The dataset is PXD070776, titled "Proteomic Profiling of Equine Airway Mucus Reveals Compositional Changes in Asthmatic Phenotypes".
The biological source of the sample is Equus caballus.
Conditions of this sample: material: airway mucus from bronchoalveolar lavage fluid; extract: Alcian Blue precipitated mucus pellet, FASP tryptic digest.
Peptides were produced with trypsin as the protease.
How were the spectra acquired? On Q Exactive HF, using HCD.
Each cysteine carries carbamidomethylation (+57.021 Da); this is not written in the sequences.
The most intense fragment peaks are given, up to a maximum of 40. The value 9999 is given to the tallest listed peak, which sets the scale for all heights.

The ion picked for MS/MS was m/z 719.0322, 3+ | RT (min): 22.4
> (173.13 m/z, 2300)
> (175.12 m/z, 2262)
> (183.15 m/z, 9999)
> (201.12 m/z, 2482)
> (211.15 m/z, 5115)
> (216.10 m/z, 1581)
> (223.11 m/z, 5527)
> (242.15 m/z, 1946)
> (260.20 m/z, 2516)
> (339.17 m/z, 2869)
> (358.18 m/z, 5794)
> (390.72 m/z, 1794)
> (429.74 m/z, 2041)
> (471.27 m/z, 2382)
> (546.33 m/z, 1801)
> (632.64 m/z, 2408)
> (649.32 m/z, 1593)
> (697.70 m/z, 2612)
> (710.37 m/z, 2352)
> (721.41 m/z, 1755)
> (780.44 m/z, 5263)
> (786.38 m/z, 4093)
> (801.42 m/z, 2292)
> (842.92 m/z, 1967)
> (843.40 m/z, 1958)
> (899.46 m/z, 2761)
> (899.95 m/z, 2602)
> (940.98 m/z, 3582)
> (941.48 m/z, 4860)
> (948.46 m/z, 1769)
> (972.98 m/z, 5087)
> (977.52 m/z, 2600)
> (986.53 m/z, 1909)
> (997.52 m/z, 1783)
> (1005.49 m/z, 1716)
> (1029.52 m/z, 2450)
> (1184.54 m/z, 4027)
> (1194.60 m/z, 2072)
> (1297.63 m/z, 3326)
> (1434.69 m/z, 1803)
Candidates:
#1 PLM[Oxidation]IIHHLDECPHSQALK, probability 0.99
PTMs: oxidation on M3
Molecular formula: C94H151N27O27S2
Theoretical neutral mass: 2154.0714 Da
Bond coverage: 11 of 17
Protein: Anterior gradient 2, protein disulphide isomerase family member (AGR2, F6ZUT4)
Position in protein: 113-130
Observed mass: 2154.075 Da
Residues the ladder does not order: D9-C11, P12-H13, S14-A16, L17-K18
Explained peaks: 260.20 is y2, 546.33 is y5, 780.44 is y7, 390.72 is y7++, 1184.54 is y10, 1297.63 is y11, 649.32 is y11++, 1434.69 is y12, 786.38 is y13++, 842.92 is y14++, 899.46 is y15++, 972.98 is y16++, 1029.52 is y17++, 211.15 is b2, 358.18 is b3, 471.27 is b4, 721.41 is b6, 429.74 is b7++, 948.46 is b16++, 940.98 is y16-CH4SO++, 997.52 is y17-CH4SO++, 183.15 is a2, 697.70 is parent-CH4SO+++, 216.10 is SQ internal, 941.48 is y16-CH4SO++ iso1